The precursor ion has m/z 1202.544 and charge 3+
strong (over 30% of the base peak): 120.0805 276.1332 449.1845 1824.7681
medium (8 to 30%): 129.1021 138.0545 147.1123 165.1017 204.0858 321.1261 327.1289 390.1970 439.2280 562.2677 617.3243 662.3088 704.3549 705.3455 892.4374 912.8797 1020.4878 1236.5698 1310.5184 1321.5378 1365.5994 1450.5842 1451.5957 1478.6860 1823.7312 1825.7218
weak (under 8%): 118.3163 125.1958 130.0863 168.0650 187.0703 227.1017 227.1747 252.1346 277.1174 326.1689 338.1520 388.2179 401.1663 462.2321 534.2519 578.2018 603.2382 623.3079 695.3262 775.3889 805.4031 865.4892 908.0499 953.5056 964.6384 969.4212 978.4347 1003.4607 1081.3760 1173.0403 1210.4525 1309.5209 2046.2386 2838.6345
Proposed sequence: EGSAFEDDDMLVSTTTSN[+0.9840]LLLESEQSTSNLNEK
Certainty: more likely than not, 80%
Runners-up: EGSAFEDDDMLVSTTTSNLLLESEQSTSNLNEK selected as M+1, less likely, 10%
The extra dalton could be deamidation or an isotope peak.
Protein match: Double-strand-break repair protein rad21 homolog (RAD21, O60216)
Species: Homo sapiens
Observed mass: 3604.610 Da
Annotated peaks (top candidate): 120.08 F immonium, 129.10 y1-H2O, 130.09 y1-NH3, 147.11 y1, 187.07 b2, 327.13 b4-H2O, 390.20 y3, 603.24 b6-H2O, 617.32 y5, 704.35 y6, 805.40 y7, 892.44 y8, 1003.46 y9-NH3, 1020.49 y9, 1210.45 b11, 1236.57 y11, 1309.52 b12, 1310.52 b12 iso1, 1365.60 y12, 1478.69 y13

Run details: The sample is from Homo sapiens. Sample details: method: strong cation exchange fractionation; extract: strong cation exchange peptide fraction; fraction: SCX fraction 3. The protease here was trypsin. Fragmentation | HCD.